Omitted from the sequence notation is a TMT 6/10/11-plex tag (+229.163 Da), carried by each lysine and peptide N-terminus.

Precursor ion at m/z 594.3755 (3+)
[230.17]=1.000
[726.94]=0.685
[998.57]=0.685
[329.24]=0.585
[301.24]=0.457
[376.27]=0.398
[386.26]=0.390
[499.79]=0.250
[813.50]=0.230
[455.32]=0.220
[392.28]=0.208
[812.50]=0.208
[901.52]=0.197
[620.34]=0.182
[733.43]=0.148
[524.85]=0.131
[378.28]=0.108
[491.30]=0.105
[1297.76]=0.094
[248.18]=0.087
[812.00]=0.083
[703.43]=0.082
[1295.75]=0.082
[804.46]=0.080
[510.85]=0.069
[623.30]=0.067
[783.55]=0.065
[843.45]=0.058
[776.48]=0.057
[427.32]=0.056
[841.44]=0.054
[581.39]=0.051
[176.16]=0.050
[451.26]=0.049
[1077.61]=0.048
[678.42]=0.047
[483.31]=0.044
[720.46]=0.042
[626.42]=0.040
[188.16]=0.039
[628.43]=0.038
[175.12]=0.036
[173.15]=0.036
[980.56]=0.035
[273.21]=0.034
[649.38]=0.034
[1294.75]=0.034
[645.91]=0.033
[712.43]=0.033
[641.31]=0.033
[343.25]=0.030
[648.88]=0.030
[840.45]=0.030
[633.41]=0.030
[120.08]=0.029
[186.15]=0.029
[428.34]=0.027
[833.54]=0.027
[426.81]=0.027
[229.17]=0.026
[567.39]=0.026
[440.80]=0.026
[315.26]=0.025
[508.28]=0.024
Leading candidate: VPKPPAIEDK (confident)
Chemical formula: C74[13C]12H144N15[15N]3O21
Mass error: -1.1 ppm
Protein match: Heat shock protein 23 (Hsp23, P02516)
Protein's organism: Drosophila melanogaster
Residues the ladder does not order: none
Peaks accounted for: 230.17 [intact tag], 726.94 [y9++], 998.57 [y7], 329.24 [b1], 301.24 [a1], 376.27 [y1], 499.79 [y7++], 455.32 [int. PK], 392.28 [b3++], 901.52 [y6], 620.34 [y3], 733.43 [y4], 524.85 [b6++], 491.30 [y2], 703.43 [b9++], 804.46 [y5], 623.30 [int. PPAIED], 783.55 [b3], 427.32 [int. PK-CO], 581.39 [b7++], 451.26 [y6++], 678.42 [y8++], 720.46 [int. PKPPA], 980.56 [y7-H2O], 645.91 [b8++], 833.54 [int. PKPPAI], 440.80 [b4++], 508.28 [int. PPAIE]

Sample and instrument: The sample derives from Drosophila melanogaster. Conditions of this sample: run type: fraction series; strain: w1118; material: thorax (skeletal muscle), male; mixed conditions: age 1 week and 8 weeks; fraction: 1. Digested with trypsin. Instrument: Orbitrap Fusion (fragmentation by HCD).